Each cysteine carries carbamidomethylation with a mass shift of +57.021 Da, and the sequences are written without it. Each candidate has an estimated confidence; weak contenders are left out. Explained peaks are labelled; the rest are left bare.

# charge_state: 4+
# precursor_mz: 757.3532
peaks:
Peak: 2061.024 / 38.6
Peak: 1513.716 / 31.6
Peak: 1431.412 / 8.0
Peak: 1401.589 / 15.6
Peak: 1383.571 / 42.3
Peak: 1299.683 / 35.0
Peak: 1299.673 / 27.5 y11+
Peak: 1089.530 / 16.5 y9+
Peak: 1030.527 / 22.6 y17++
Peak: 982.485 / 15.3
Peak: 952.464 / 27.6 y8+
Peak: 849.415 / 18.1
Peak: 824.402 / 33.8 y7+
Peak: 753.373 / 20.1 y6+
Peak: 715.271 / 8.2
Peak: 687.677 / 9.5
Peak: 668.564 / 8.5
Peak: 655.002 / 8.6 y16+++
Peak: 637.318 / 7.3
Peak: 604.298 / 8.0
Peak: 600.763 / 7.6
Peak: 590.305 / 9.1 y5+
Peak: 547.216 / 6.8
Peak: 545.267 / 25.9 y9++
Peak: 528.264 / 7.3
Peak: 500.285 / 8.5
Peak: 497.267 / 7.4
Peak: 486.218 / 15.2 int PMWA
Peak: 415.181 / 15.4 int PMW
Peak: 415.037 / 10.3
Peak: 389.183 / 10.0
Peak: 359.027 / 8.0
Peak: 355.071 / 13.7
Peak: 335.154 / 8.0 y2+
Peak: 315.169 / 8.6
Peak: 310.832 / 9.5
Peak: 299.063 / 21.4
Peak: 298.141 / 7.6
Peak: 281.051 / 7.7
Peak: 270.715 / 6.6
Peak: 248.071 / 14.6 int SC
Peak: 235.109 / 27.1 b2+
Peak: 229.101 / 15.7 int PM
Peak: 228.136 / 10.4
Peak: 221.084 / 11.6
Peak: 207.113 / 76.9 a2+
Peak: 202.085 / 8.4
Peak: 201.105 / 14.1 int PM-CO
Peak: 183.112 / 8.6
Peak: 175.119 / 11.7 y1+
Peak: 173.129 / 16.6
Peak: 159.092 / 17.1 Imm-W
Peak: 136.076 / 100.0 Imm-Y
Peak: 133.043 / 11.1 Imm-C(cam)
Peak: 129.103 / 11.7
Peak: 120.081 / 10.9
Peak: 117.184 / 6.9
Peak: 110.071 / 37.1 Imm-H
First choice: AYSCPMWAPHSYLYPLHQAYLAACR 90%
Mods: only the fixed ones
Elemental formula: C139H196N36O35S3
Calculated mass: 3025.3826 Da
Intensity explained: 54%
Backbone bonds with an ion: 11 of 24
Neutral mass: 3025.384 Da
Residues whose order the peaks leave open: A1-Y2, S3-A8, H10-Y14, P15-L16, L21-A23

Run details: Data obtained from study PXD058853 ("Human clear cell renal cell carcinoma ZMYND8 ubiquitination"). Origin (species): Homo sapiens. Sample details: strain: HEK293T; material: cell lysate immunoprecipitate; genotype: overexpression of tagged ZMYND8, ubiquitin and SPOP. Cleavage enzyme: trypsin. Analysis was carried out on LTQ Orbitrap Elite. The software merged each recognised isotope cluster into one peak at charge 1.